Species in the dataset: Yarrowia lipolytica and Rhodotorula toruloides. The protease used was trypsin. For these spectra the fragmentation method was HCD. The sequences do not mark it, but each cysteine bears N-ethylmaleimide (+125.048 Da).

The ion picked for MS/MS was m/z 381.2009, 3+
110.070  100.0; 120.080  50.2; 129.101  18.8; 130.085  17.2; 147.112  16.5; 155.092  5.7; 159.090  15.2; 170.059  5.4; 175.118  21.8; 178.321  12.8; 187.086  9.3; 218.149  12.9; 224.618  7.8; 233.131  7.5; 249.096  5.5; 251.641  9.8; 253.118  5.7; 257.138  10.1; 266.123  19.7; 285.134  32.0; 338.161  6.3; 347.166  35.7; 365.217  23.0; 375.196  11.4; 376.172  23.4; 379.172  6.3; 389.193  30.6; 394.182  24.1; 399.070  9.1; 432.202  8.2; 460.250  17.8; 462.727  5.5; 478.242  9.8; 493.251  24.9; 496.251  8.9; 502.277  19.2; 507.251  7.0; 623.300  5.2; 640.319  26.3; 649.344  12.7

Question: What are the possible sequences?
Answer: HQQVFHFAK
Probability correct: 99%

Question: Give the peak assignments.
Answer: 147.112 y1, 218.149 y2, 365.217 y3, 502.277 y4, 251.641 y4^2, 649.344 y5, 266.123 b2, 394.182 b3, 493.251 b4, 640.319 b5, 389.193 b6^2, 462.727 b7^2, 129.101 y1-H2O, 130.085 y1-NH3, 249.096 b2-NH3, 376.172 b3-H2O, 375.196 prec-H2O^3, 257.138 int. FH-CO, 285.134 int. FH, 432.202 int. FHF, 110.070 immonium H, 120.080 immonium F

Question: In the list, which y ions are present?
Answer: y1, y2, y3, y4 and y5.

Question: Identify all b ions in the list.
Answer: b2, b3, b4, b5, b6 and b7.